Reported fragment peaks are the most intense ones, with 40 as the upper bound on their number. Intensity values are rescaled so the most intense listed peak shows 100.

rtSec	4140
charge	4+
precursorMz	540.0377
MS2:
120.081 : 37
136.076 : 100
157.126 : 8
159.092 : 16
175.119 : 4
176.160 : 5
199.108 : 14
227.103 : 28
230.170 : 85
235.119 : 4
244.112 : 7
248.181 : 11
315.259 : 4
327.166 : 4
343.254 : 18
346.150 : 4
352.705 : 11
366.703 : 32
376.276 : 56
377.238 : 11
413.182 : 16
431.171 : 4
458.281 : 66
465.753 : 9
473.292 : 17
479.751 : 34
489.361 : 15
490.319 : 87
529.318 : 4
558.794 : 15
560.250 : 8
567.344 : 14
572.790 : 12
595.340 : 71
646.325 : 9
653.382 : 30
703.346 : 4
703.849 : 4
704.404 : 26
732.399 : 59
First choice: [TMT6plex]-LDHHPEWFNVYNK[TMT6plex], probability 99%
Modifications: a TMT 6/10/11-plex tag on the N-terminus and a TMT 6/10/11-plex tag on K13; Calculated monoisotopic mass: 2156.1209 Da; Bond coverage: 11 of 12; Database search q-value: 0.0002; Protein: Pterin-4-alpha-carbinolamine dehydratase (Pcbd1, P61458); Order not fixed by the main ion series: P5-E6
Annotated peaks: immonium Y 136.076 | y2+ 490.319 | intact tag 230.170 | b3+ 595.340 | b2+ 458.281 | b4+ 732.399 | y1+ 376.276 | immonium F 120.081 | b6++ 479.751 | b4++ 366.703 | y3+ 653.382 | PE internal 227.103 | a4+ 704.404 | b1+ 343.254 | y2-NH3+ 473.292 | PEW internal 413.182 | immonium W 159.092 | PE-CO internal 199.108 | a3+ 567.344 | b7++ 572.790 | b8++ 646.325 | PEWF internal 560.250 | b9++ isotope 703.849 | HP internal 235.119 | a1+ 315.259 | b9++ 703.346

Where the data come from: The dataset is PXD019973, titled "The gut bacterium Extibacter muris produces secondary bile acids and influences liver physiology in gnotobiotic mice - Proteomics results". Organism(s): Mus musculus. Experimental condition: material: liver. The peptides come from proteins digested with trypsin. The data come from Q Exactive HF.